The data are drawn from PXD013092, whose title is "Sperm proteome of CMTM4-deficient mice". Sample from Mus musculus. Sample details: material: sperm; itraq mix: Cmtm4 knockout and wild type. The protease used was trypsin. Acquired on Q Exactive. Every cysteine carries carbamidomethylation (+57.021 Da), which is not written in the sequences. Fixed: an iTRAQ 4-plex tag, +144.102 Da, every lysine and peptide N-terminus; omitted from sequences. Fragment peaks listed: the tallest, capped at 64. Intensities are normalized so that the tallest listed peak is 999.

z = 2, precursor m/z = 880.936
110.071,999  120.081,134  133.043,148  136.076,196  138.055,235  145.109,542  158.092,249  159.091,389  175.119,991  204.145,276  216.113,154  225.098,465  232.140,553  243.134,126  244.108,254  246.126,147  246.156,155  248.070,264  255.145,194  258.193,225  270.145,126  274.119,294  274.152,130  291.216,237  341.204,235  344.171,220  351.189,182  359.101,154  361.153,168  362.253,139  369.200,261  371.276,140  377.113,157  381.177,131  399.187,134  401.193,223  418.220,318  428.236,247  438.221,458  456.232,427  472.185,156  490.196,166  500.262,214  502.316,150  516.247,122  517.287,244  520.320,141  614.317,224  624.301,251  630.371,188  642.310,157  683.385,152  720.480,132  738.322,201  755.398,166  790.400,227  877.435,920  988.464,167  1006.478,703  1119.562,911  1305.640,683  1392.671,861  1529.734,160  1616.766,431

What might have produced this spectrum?
SHSWLESCIVGWR
Estimated probability: 99%

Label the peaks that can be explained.
110.071 H immonium, 133.043 C(cam) immonium, 145.109 tag ion, 158.092 y1-NH3, 159.091 W immonium, 175.119 y1, 204.145 a1, 216.113 int. GW-CO, 225.098 int. HS, 232.140 b1, 243.134 int. LE, 244.108 int. GW, 246.126 int. SW-CO, 248.070 int. SC, 274.119 int. SW, 341.204 a2, 344.171 y2-NH3, 351.189 b2-H2O, 359.101 int. ESC-H2O, 361.153 int. SCI, 369.200 b2, 377.113 int. ESC, 401.193 y3-NH3, 418.220 y3, 428.236 a3, 438.221 b3-H2O, 456.232 b3, 490.196 int. LESC, 500.262 y4-NH3, 516.247 int. SWLE, 517.287 y4, 614.317 a4, 624.301 b4-H2O, 630.371 y5, 642.310 b4, 755.398 b5, 790.400 y6, 877.435 y7, 988.464 y8-H2O, 1006.478 y8, 1119.562 y9, 1305.640 y10, 1392.671 y11, 1529.734 y12

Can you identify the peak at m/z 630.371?
The identity of the m/z 630.371 peak is y5: the last 5 residues (IVGWR), charge 1+.

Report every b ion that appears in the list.
b1, b2, b3, b4 and b5.